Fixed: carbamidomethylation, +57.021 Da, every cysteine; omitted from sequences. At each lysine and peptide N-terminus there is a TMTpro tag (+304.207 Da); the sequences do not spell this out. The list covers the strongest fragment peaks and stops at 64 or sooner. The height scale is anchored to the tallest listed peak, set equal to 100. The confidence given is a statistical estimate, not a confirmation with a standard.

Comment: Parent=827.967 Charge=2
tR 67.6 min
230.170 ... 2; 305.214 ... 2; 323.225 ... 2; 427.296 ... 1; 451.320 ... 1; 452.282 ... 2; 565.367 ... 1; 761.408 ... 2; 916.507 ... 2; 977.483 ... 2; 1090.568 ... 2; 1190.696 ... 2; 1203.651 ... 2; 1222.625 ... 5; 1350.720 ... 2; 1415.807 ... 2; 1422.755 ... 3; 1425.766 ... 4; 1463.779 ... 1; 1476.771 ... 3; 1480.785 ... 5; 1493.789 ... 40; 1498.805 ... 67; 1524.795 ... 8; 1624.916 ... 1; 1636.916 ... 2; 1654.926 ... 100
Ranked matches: {"FLLSESGSGK, carrying a sodium ion in place of a proton (+21.982 Da) at an undetermined site": "low, 40%"}
Measured neutral mass: 1653.919 Da
Ion assignments:
451.320,y1
977.483,y7
1090.568,y8
1203.651,y9
452.282,b1
565.367,b2
916.507,b5
1654.926,parent
305.214,intact tag

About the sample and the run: The sample is from Rattus norvegicus. Experimental condition: material: hippocampus; time: young adult (8 weeks old at start); tmt mix: ethanol gavage and water gavage rats; fraction: 14. Proteins were proteolysed with trypsin. The spectra were recorded on Q Exactive HF.